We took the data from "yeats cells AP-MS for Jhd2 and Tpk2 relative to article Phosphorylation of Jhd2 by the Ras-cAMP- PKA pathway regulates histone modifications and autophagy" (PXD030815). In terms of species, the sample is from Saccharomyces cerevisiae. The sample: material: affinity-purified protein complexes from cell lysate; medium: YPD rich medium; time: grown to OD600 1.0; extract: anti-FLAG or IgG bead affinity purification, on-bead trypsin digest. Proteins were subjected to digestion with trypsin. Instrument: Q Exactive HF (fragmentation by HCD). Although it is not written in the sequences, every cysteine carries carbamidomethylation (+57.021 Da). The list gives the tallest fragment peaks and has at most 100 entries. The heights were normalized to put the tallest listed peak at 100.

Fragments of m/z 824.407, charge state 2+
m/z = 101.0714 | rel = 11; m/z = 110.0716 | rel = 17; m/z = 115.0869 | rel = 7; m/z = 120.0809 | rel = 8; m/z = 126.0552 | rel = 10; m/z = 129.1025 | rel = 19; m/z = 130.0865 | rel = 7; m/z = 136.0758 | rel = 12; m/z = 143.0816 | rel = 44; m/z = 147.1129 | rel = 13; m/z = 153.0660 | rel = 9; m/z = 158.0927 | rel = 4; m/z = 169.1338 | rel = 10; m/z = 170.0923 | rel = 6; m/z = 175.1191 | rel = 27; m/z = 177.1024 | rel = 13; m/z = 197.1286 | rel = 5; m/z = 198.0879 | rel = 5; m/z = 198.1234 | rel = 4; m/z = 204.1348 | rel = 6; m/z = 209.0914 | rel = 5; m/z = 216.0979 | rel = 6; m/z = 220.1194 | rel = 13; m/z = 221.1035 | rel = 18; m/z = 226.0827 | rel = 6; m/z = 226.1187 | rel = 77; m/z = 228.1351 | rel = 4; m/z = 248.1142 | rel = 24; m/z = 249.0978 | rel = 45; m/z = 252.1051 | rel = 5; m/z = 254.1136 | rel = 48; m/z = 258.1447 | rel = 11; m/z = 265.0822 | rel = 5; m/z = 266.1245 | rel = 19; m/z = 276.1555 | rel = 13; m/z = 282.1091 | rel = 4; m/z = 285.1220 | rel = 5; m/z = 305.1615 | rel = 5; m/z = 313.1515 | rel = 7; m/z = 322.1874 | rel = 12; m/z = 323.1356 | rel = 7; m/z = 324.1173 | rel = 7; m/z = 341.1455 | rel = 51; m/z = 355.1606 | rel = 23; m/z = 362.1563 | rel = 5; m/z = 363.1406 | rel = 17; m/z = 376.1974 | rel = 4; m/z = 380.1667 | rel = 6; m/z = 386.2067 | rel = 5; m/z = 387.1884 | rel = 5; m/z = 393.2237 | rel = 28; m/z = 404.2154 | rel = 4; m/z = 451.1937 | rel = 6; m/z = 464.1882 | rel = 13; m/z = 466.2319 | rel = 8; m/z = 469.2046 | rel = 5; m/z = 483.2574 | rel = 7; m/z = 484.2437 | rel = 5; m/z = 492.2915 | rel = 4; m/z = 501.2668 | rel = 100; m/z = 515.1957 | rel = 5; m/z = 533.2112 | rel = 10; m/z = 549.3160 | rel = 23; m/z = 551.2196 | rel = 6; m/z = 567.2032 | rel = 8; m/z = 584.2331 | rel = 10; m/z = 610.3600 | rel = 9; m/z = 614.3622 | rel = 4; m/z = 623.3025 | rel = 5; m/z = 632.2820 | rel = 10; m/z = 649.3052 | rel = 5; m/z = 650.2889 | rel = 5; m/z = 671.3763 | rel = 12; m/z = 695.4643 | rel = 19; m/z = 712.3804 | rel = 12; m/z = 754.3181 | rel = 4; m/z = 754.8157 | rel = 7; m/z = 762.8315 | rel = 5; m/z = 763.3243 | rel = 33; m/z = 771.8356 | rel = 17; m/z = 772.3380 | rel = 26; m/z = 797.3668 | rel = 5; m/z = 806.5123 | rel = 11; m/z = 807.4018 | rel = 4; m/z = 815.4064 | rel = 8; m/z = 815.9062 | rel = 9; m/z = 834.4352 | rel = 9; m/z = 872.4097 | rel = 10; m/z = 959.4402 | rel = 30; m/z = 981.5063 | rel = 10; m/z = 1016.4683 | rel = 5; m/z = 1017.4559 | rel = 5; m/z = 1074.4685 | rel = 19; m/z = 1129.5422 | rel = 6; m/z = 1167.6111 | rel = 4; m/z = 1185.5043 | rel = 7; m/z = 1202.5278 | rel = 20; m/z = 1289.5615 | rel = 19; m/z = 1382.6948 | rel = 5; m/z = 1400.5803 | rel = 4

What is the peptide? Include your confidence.
1. QHNTSVFYGLPQEK	very high, 99%

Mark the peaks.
{"101.0714": "a_1", "110.0716": "imm. H", "120.0809": "imm. F", "129.1025": "y_1-H2O", "130.0865": "y_1-NH3", "136.0758": "imm. Y", "147.1129": "y_1", "248.1142": "b_2-H2O", "249.0978": "b_2-NH3", "258.1447": "y_2-H2O", "266.1245": "b_2", "276.1555": "y_2", "355.1606": "int PQE", "362.1563": "b_3-H2O", "363.1406": "b_3-NH3", "380.1667": "b_3", "386.2067": "y_3-H2O", "387.1884": "y_3-NH3", "404.2154": "y_3", "464.1882": "b_4-NH3", "483.2574": "y_4-H2O", "484.2437": "y_4-NH3", "501.2668": "y_4", "551.2196": "b_5-NH3", "649.3052": "b_6-H2O", "650.2889": "b_6-NH3", "671.3763": "y_6", "797.3668": "b_7-NH3", "815.4064": "parent-H2O 2+", "815.9062": "parent-NH3 2+", "834.4352": "y_7", "959.4402": "b_8-H2O", "981.5063": "y_8", "1016.4683": "b_9-H2O", "1129.5422": "b_10-H2O", "1167.6111": "y_10", "1382.6948": "y_12"}

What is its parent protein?
Nascent polypeptide-associated complex subunit beta-1 (EGD1, Q02642), residues 84 to 97.

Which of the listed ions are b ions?
b2 and b3.

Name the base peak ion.
At m/z 501.2668: y_4, corresponding to the last 4 residues (PQEK), charge 1+.